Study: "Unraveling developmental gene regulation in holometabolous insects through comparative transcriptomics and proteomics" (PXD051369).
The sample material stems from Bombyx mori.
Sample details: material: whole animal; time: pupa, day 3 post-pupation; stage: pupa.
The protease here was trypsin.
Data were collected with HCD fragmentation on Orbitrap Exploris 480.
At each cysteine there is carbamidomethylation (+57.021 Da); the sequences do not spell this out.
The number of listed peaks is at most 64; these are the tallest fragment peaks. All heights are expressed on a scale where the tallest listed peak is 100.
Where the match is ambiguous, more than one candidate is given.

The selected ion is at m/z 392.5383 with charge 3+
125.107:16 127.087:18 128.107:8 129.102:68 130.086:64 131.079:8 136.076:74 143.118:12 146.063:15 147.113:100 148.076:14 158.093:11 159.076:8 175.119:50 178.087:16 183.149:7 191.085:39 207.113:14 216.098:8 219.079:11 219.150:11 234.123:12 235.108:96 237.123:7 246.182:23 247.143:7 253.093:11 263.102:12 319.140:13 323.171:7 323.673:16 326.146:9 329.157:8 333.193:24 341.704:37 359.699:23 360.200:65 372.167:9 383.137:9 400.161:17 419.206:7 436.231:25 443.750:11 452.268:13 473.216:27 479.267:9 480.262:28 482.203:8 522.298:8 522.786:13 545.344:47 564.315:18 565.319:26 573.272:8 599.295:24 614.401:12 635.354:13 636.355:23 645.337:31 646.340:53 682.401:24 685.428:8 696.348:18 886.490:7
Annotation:
  175.12 y1
  545.34 y5
  682.40 y6
  341.70 y6(2+)
  886.49 y8
  443.75 y8(2+)
  479.27 y9(2+)
  522.79 y10(2+)
  219.08 b2
  158.09 y1-NH3
  333.19 y6-NH3(2+)
  191.09 a2
Proposed peptides:
1) MSAGFHGLLSR [very high, 99%]
Modified residues: none
Chemical formula: C51H82N16O14S
Mass error: +1.2 ppm
Share of listed intensity explained: 20%
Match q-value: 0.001
Peptide ends: one end was not made by the enzyme